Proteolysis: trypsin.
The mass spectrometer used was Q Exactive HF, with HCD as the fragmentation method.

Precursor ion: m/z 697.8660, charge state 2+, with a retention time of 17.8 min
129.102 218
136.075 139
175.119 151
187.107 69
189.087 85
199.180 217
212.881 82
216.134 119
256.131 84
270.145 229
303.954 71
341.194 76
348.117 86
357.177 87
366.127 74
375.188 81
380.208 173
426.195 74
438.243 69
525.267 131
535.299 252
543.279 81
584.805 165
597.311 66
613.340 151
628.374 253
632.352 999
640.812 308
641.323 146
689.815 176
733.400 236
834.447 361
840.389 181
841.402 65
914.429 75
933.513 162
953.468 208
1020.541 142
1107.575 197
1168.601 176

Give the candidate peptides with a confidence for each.
1. TSVSSVTTPPPHGK 99%

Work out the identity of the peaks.
- y1-H2O, 129.102
- y2-NH3, 187.107
- b2, 189.087
- b3-H2O, 270.145
- y3, 341.194
- b4-H2O, 357.177
- b4, 375.188
- y4, 438.243
- y5, 535.299
- b6-H2O, 543.279
- y6, 632.352
- y7, 733.400
- y8, 834.447
- y9, 933.513
- y10, 1020.541
- y11, 1107.575